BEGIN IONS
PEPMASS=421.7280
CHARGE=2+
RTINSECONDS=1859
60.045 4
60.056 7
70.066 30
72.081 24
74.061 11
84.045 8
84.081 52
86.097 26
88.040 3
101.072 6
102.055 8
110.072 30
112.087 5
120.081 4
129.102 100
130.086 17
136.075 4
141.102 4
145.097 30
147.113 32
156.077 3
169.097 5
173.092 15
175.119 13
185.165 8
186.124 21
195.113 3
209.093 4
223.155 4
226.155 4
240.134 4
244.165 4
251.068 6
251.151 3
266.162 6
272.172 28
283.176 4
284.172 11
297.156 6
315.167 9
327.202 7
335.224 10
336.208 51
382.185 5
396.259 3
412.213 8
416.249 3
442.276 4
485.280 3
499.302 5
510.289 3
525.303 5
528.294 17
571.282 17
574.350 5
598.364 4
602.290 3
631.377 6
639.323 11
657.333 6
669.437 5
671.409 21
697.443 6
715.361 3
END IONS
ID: GKEPFHK (98%)
Modified residues: none
Chemical formula: C39H59N11O10
Share of listed intensity explained: 48%
Backbone bonds with an ion: 4 of 6
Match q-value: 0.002
Protein's organism: Homo sapiens
Precursor neutral mass: 841.441 Da
Fragment ions:
immonium P	70.066
immonium E-H2O	84.045
immonium K-NH3	84.081
immonium E	102.055
immonium H	110.072
immonium F	120.081
y1-H2O	129.102
y1-NH3	130.086
y1	147.113
b2-NH3	169.097
b2	186.124
y2-H2O	266.162
y2	284.172
b3-H2O	297.156
b3	315.167
PFH internal	382.185
y4	528.294
y5-H2O	639.323
y5	657.333

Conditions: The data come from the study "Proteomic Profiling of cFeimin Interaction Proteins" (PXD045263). The sample was prepared from Homo sapiens. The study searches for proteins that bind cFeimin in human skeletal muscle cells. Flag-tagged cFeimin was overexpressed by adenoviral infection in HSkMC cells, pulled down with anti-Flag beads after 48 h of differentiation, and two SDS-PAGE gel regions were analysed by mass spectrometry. The sample: strain: HSkMC; material: skeletal muscle cells; genotype: overexpression of Flag-tagged cFeimin; treatment: adenoviral infection; bait Flag-cFeimin; time: 48 h differentiation; extract: anti-Flag (DYKDDDK) agarose pull-down; fraction: gel region 75-150 kDa. Enzyme used for proteolysis: trypsin. Instrument: Orbitrap Fusion; fragmentation: HCD.